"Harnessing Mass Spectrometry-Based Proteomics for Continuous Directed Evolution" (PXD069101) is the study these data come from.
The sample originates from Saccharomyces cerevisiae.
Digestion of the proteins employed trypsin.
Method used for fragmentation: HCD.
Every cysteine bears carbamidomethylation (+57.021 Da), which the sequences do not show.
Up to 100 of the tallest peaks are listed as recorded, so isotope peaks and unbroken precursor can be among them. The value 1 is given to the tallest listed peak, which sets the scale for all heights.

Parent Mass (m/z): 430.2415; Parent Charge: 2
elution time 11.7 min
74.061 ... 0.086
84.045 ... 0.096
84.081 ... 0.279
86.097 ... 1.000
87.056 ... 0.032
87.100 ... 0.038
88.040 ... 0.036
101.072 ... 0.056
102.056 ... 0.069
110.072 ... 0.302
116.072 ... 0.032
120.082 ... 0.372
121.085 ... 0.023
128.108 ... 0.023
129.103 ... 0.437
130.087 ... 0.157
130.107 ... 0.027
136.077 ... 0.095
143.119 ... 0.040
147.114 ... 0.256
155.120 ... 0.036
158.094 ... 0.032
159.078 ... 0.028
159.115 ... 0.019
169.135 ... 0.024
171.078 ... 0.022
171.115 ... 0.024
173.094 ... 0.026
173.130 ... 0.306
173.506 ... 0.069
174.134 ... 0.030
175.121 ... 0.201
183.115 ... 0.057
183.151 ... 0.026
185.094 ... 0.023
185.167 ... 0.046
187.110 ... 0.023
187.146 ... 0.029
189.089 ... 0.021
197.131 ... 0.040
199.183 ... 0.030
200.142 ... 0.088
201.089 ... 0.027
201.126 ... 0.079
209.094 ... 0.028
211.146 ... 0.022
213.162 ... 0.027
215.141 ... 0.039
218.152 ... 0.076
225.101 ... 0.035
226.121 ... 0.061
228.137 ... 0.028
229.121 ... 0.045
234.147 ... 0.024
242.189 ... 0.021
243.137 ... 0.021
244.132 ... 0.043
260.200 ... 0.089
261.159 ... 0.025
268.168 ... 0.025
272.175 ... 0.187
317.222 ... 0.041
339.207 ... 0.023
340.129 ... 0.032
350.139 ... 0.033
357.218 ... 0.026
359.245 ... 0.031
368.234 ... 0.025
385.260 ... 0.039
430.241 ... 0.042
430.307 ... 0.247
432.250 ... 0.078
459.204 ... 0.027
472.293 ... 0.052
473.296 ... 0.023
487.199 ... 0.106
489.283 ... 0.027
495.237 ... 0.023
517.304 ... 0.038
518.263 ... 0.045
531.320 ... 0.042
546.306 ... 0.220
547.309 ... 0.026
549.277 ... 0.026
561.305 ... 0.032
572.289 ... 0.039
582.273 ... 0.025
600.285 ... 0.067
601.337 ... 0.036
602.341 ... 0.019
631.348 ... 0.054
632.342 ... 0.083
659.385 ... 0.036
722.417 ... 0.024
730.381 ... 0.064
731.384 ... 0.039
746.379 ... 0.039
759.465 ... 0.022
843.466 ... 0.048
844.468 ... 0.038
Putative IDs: {"HSDFLLK": "secure"}
Modified residues: none
Elemental formula: C40H62N10O11
Cleavages seen: 6 of 6
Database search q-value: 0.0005
From protein: Protein ERP4 (ERP4, Q12450)
Observed mass: 858.468 Da
Order taken from the database: none
Annotated peaks: 84.081 (K-NH3 immonium), 86.097 (L/I immonium), 87.100 (L/I immonium iso1), 88.040 (D immonium), 110.072 (H immonium), 120.082 (F immonium), 121.085 (F immonium iso1), 129.103 (y1-H2O), 130.087 (y1-NH3), 130.107 (y1-H2O iso1), 147.114 (y1), 225.101 (b2), 242.189 (y2-H2O), 260.200 (y2), 340.129 (b3), 350.139 (internal SDF), 430.241 (precursor++), 459.204 (a4), 487.199 (b4), 572.289 (a5), 582.273 (b5-H2O), 600.285 (b5), 722.417 (y6)